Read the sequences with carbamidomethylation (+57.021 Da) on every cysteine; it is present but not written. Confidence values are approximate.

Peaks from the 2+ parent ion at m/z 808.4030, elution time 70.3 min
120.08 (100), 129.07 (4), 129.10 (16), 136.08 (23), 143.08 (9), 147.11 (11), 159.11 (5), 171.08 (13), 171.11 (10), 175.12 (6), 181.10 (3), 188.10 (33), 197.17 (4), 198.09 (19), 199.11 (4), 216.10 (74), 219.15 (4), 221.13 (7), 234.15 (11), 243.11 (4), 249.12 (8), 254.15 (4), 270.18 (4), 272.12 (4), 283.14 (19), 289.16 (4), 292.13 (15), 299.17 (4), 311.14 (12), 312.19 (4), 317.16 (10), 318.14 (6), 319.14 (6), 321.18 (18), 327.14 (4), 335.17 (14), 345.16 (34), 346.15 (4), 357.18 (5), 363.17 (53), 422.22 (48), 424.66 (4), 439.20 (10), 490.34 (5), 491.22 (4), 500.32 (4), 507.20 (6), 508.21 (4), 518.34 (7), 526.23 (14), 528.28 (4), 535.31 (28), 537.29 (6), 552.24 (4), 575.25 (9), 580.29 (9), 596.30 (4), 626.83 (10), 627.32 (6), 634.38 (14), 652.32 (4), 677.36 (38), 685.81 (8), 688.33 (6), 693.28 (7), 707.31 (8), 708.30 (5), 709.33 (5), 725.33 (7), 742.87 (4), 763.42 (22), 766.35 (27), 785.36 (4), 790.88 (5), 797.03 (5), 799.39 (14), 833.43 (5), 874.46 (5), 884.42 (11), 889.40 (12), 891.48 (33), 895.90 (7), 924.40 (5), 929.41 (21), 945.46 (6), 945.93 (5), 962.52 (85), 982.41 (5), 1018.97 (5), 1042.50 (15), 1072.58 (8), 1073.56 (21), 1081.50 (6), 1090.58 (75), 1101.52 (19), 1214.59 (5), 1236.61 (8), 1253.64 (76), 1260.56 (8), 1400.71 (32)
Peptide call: NTFYQAQEVITSSK
Conf.: very high, 99%
Molecular formula: C71H110N18O25 | Calculated mass: 1614.7890 Da | Error: +1.5 ppm | Intensity explained: 70% | Cleavages seen: 12 of 13 | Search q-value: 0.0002 | Species: Pristionchus pacificus
Peak annotations: 120.08 (imm(F)) | 129.10 (y1-H2O) | 136.08 (imm(Y)) | 147.11 (y1) | 188.10 (a2) | 198.09 (b2-H2O) | 216.10 (b2) | 221.13 (internal-TF-CO) | 234.15 (y2) | 249.12 (internal-TF) | 283.14 (internal-FY-CO) | 292.13 (internal-YQ) | 311.14 (internal-FY) | 321.18 (y3) | 335.17 (a3) | 345.16 (b3-H2O) | 357.18 (internal-QEV) | 363.17 (b3) | 422.22 (y4) | 439.20 (internal-FYQ) | 491.22 (internal-YQAQ) | 526.23 (b4) | 535.31 (y5) | 627.32 (y11²⁺) | 634.38 (y6) | 707.31 (b6-H2O) | 708.30 (b6-NH3) | 725.33 (b6) | 742.87 (y13-NH3²⁺) | 763.42 (y7) | 799.39 (precursor-H2O²⁺) | 874.46 (y8-NH3) | 891.48 (y8) | 962.52 (y9) | 1072.58 (y10-H2O) | 1073.56 (y10-NH3) | 1081.50 (b9) | 1090.58 (y10) | 1236.61 (y11-NH3) | 1253.64 (y11) | 1400.71 (y12)

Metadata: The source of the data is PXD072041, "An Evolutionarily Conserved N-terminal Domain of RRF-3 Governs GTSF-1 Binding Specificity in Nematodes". The study covers Caenorhabditis briggsae and Pristionchus pacificus. Sample details: material: whole animals (gravid adults); genotype: wild type; treatment: IgG control (rabbit IgG); time: adult; extract: immunoprecipitation. Proteolytic enzyme: trypsin. Spectra were recorded on Q Exactive Plus using HCD fragmentation.